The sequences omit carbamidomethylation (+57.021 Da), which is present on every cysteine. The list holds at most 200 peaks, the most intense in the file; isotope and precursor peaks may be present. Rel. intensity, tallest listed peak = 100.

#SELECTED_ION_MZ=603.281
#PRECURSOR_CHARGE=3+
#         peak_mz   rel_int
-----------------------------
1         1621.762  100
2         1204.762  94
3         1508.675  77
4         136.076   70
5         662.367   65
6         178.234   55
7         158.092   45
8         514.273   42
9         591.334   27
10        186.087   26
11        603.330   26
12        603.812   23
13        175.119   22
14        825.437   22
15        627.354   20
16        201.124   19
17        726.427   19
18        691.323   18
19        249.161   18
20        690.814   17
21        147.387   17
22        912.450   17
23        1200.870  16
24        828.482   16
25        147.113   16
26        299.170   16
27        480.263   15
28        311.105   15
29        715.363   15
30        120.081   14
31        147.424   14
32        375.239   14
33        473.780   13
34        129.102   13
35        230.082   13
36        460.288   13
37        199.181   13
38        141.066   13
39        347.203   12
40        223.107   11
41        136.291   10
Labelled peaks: 175.12 is y1, 347.20 is y3, 460.29 is y4, 591.33 is y5, 662.37 is y6, 825.44 is y7, 912.45 is y8, 311.11 is b2, 158.09 is y1-NH3, 136.08 is imm. Y
Likeliest peptide: YM(+15.99)EISQQSYAMITAR
Probability: 99%
Elemental formula: C77H122N20O26S2
Calculated monoisotopic mass: 1806.8281 Da
Explained intensity: 28%

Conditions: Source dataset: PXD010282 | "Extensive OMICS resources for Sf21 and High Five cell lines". Species in the dataset: Spodoptera frugiperda and Trichoplusia ni. The sample: strain: High Five; material: cells; extract: tryptic peptides, high pH reversed-phase prefractionated; method: MaxQuant Andromeda peak list, HCD FTMS. Enzyme used for proteolysis: trypsin. The software merged each recognised isotope cluster into one peak at charge 1.